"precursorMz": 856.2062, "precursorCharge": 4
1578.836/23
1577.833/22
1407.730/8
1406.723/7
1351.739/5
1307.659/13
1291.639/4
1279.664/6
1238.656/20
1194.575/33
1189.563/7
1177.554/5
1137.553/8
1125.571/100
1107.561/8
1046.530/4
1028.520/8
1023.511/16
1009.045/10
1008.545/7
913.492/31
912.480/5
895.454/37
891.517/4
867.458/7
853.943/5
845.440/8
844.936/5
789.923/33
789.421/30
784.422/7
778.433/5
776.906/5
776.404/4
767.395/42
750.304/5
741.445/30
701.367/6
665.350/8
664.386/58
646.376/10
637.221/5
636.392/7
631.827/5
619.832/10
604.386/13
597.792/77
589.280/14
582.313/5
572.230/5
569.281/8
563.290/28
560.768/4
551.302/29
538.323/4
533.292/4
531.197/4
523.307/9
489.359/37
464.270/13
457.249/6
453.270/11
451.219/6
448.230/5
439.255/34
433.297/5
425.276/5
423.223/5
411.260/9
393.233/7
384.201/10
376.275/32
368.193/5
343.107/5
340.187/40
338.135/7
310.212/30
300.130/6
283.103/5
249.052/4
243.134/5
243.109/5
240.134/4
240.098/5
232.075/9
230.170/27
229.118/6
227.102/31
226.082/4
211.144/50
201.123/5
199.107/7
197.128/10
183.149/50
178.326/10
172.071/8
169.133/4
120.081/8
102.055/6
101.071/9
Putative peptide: [TMT6plex]-YASICQQNGIVPIVEPEILPDGDHDLK[TMT6plex]
Conf.: very high, 99%
Alternative assignments: none
Modifications: a TMT 6/10/11-plex tag on the N-terminus and a TMT 6/10/11-plex tag on K27
Bond coverage: 22 of 26
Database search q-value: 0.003
Observed mass: 3420.796 Da
Ion assignments: 101.071 imm Q; 102.055 imm E; 169.133 internal-VP-CO; 172.071 internal-NG; 183.149 internal-PI-CO; 197.128 internal-VP; 199.107 internal-EP-CO; 201.123 internal-SI; 211.144 internal-PI; 227.102 internal-EP; 229.118 internal-VE; 230.170 intact tag; 232.075 internal-CQ; 243.109 internal-QN; 243.134 internal-EI; 300.130 internal-QNG; 310.212 internal-IVP; 340.187 internal-PEI; 376.275 y1+; 393.233 b1+; 439.255 internal-PIVE; 453.270 internal-PEIL; 457.249 y6++; 464.270 b2+; 489.359 y2+; 523.307 a3+; 533.292 b3-H2O+; 551.302 b3+; 563.290 y8++; 604.386 y3+; 619.832 y9++; 636.392 a4+; 637.221 internal-PDGDHD; 646.376 b4-H2O+; 664.386 b4+; 665.350 internal-PIVEPE; 741.445 y4+; 767.395 b5+; 789.421 y12++; 789.923 y12++ M+1; 844.936 y13-H2O++; 845.440 y13-H2O++ M+1; 853.943 y13++; 867.458 a6+; 895.454 b6+; 913.492 y6+; 1008.545 y16++; 1009.045 y16++ M+1; 1023.511 b7+; 1028.520 y7+; 1107.561 y8-H2O+; 1125.571 y8+; 1137.553 b8+; 1177.554 b9-NH3+; 1194.575 b9+; 1238.656 y9+; 1279.664 a10+; 1307.659 b10+; 1351.739 y10+; 1406.723 b11+; 1407.730 b11+ M+1; 1577.833 y12+; 1578.836 y12+ M+1

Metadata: organism=Mus musculus. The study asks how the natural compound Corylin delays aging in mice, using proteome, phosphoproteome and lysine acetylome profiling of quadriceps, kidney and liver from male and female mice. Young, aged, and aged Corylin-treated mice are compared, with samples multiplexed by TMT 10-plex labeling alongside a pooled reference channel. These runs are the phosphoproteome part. The sample: strain: C57BL/6J; material: quadriceps muscle; extract: TiO2 phosphopeptide enrichment (acetyl-lysine flow-through); sex: female; mixed groups: young, aged, aged + Corylin, pooled reference. Proteins were cut into peptides with trypsin. Instrument: Orbitrap Fusion Lumos.